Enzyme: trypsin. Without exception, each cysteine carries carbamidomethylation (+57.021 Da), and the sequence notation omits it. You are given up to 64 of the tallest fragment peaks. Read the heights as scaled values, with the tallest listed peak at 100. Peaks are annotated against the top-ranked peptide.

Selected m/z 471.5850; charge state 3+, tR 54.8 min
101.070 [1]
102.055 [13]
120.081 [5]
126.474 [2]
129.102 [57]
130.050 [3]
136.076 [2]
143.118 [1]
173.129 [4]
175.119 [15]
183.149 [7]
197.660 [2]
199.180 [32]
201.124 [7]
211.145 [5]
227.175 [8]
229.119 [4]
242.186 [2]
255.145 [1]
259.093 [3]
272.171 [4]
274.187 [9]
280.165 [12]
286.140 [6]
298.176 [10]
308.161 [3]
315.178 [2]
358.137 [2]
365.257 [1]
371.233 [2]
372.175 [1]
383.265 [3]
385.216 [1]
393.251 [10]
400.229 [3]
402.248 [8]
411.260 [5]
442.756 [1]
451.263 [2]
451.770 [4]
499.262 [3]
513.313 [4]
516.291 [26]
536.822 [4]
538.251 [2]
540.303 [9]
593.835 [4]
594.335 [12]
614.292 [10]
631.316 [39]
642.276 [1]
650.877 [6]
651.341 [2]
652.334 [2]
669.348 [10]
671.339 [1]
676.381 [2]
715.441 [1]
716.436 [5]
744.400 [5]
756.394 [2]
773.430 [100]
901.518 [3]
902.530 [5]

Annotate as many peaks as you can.
175.119 [y1 +R]; 274.187 [y2 +V]; 402.248 [y3 +Q]; 516.291 [y4 +N]; 631.316 [y5 +D]; 744.400 [y6 +L]; 211.145 [b2 +PL]; 298.176 [b3 +S]; 411.260 [b4 +I]; 540.303 [b5 +E]; 669.348 [b6 +E]; 385.216 [y3-NH3]; 499.262 [y4-NH3]; 614.292 [y5-NH3]; 280.165 [b3-H2O]; 393.251 [b4-H2O]; 651.341 [b6-H2O]; 183.149 [a2]; 383.265 [a4]; 358.137 [int DNQ]; 372.175 [int IEE]; 101.070 [imm. Q]; 102.055 [imm. E]

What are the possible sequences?
PLSIEELDNQVR 99%
Apparently also in the isolation window: LLDGLKPYIQPR [z=3] - 227.175 [b2]; 272.171 [y2]; 400.229 [y3]; 513.313 [y4]; 676.381 [y5]; 773.430 [y6]